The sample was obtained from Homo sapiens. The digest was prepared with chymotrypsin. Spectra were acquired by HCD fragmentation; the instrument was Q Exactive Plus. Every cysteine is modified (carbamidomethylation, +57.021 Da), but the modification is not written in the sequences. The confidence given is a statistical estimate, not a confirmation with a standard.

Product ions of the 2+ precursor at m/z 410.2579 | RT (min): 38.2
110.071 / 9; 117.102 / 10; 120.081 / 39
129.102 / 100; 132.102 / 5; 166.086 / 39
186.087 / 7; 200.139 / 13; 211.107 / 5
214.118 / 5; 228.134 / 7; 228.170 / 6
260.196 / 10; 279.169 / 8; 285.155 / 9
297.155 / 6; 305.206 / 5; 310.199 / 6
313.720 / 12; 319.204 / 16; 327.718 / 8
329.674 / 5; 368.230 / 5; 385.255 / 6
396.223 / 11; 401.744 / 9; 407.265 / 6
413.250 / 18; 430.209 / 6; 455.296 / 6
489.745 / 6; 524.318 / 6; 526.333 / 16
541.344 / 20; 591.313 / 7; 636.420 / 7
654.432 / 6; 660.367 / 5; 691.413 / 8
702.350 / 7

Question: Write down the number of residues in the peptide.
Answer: A total of 7 residues.

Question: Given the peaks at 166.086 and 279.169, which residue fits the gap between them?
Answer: Difference 113.083, in line with leucine or isoleucine (L/I) (residue mass 113.084).

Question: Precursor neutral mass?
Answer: It is 818.501 Da, since (m/z − 1.00728) × 2 gives that value.

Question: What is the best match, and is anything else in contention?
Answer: KANVKIF [high, 99%]

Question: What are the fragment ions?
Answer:
120.081	imm F
166.086	y1
186.087	internal AN
200.139	b2
214.118	internal NV
228.170	internal VK
279.169	y2
285.155	internal ANV
297.155	b3-NH3
319.204	b6-NH3++
327.718	b6++
385.255	a4
396.223	b4-NH3
401.744	prec-NH3++
407.265	y3
413.250	b4
455.296	internal NVKI
524.318	b5-NH3
541.344	b5
636.420	b6-H2O
654.432	b6
691.413	y6

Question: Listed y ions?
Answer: y1, y2, y3 and y6.